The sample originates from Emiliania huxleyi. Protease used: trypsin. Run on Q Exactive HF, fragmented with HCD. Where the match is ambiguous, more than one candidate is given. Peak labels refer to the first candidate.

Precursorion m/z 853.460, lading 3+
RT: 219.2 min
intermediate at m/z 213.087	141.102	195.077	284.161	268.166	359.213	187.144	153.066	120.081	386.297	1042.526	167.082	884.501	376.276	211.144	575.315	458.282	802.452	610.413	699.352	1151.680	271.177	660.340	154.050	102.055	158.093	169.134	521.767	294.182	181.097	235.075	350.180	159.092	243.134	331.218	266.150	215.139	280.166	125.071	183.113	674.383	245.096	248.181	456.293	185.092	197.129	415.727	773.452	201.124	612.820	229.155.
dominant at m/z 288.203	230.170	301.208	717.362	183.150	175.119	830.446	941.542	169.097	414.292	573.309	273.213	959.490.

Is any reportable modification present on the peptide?
Yes, as follows: a TMT 6/10/11-plex tag on the N-terminus and oxidation on M11.

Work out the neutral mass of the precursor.
That works out to 2557.358 Da: (m/z − 1.00728) × 3.

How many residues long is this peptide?
The peptide is 22 residues long.

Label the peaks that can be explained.
175.12 y1; 288.20 y2; 575.32 y5; 674.38 y6; 773.45 y7; 941.54 y9; 1151.68 y11; 359.21 b1; 458.28 b2; 573.31 b3; 660.34 b4; 717.36 b5; 830.45 b6; 959.49 b7; 158.09 y1-NH3; 271.18 y2-NH3; 699.35 b5-H2O; 1042.53 b8-H2O; 331.22 a1; 802.45 a6; 268.17 PAV internal; 102.06 imm. E; 230.17 cleaved tag

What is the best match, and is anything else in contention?
(+229.16)-EVDSGLETLSM(+15.99)PLPAVVTADLR, 0.99